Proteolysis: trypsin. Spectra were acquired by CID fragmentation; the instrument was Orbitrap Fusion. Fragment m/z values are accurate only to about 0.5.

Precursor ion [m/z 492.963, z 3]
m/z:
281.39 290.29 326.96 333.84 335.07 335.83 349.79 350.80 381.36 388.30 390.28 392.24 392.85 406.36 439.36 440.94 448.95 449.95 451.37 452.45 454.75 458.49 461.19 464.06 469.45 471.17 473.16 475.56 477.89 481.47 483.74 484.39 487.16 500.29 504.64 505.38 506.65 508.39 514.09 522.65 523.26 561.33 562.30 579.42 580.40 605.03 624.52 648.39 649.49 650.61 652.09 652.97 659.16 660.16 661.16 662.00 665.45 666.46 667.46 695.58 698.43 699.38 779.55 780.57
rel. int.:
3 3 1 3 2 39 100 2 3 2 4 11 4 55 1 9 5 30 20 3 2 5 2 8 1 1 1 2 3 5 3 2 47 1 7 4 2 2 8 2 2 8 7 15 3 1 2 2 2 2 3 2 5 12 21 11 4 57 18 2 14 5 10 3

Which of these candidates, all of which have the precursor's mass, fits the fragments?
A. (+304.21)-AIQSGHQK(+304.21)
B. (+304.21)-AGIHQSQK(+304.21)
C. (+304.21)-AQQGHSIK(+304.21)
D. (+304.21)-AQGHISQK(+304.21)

Option D.

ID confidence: near certain
Fragment annotation: 451.37: y1, 579.42: y2, 666.46: y3, 779.55: y4, 390.28: y4++, 561.33: b3, 698.43: b4, 349.79: b4++, 406.36: b5++, 449.95: b6++, 440.94: b6-H2O++, 452.45: y1 M+1, 580.40: y2 M+1, 667.46: y3 M+1, 699.38: b4 M+1, 780.57: y4 M+1